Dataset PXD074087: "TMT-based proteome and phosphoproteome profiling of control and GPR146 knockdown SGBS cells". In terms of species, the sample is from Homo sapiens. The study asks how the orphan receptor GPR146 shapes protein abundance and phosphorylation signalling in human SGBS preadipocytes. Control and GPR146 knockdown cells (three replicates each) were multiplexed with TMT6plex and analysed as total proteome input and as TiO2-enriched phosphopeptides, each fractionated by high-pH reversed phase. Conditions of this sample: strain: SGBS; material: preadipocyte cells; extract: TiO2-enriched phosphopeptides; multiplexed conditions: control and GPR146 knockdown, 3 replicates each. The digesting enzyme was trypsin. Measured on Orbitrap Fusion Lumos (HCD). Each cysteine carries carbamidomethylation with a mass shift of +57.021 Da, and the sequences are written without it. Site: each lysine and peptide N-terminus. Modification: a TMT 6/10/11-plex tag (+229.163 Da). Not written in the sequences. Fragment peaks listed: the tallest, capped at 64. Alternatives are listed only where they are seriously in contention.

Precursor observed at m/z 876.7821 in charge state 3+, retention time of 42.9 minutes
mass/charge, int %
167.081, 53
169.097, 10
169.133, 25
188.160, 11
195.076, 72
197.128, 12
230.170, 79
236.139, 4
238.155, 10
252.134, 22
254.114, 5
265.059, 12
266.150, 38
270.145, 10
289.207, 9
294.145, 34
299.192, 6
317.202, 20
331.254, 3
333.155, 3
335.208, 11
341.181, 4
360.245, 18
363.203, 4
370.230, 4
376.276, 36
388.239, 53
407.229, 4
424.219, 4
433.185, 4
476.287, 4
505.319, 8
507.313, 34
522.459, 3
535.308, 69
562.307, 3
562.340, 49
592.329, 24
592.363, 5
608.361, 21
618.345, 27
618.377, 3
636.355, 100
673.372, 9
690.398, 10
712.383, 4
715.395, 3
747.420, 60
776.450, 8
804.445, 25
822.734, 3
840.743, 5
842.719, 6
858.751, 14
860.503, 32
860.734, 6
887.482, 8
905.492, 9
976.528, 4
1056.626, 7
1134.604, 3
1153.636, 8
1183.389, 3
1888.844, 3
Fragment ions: 169.097: internal PA; 169.133: internal PV-CO; 197.128: internal PV; 230.170: whole tag; 252.134: internal TPA-H2O; 265.059: internal S(ph)P; 270.145: internal TPA; 289.207: a1; 317.202: b1; 341.181: internal PATA; 360.245: a2; 370.230: b2-H2O; 376.276: y1; 388.239: b2; 505.319: y2; 507.313: a3; 535.308: b3; 562.340: y3; 608.361: a4; 618.345: b4-H2O; 636.355: b4; 673.372: y4-NH3; 690.398: y4; 715.395: b5-H2O; 747.420: y5; 776.450: a6; 804.445: b6; 860.503: y6; 887.482: b7-H2O; 905.492: b7; 976.528: b8; 1056.626: y8; 1134.604: b10
Candidate sequences: {"SAFTPATATGSS(ph)PSPVLGQGEK": 0.50, "SAFTPATATGSSPS(ph)PVLGQGEK": 0.35, "SAFTPATATGS(ph)SPSPVLGQGEK": 0.10}
Source protein: Intersectin-1 (ITSN1, Q15811) | Residues: 891-912 | Species: Homo sapiens | Measured neutral mass: 2627.324 Da